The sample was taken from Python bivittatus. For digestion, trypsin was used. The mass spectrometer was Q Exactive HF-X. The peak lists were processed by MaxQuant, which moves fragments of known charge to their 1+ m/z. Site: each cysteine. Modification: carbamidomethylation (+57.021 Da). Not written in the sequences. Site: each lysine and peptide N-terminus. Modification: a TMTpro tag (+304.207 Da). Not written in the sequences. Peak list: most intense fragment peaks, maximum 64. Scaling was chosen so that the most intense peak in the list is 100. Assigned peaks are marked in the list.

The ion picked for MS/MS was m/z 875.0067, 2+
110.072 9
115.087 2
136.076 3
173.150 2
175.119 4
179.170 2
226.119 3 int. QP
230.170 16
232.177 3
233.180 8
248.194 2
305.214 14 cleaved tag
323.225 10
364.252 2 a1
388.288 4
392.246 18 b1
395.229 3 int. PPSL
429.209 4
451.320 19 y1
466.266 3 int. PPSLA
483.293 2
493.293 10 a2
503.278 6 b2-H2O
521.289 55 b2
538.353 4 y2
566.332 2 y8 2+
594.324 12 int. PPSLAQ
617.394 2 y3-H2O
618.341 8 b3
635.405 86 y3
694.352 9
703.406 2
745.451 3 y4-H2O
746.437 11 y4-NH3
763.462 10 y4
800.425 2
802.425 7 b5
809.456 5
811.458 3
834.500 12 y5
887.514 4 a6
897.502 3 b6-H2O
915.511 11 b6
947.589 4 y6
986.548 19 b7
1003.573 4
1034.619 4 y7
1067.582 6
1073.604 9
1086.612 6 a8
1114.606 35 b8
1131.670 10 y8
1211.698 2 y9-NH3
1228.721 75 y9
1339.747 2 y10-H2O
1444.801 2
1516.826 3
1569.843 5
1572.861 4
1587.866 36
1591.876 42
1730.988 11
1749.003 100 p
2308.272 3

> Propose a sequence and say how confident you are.
SEPPSLAQPSK, almost certain

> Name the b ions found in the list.
b1, b2, b3, b5, b6, b7 and b8.

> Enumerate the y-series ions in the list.
y1, y2, y3, y4, y5, y6, y7, y8 and y9.

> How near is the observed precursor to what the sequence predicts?
The theoretical m/z is 875.0055, which gives an error of +1.3 ppm.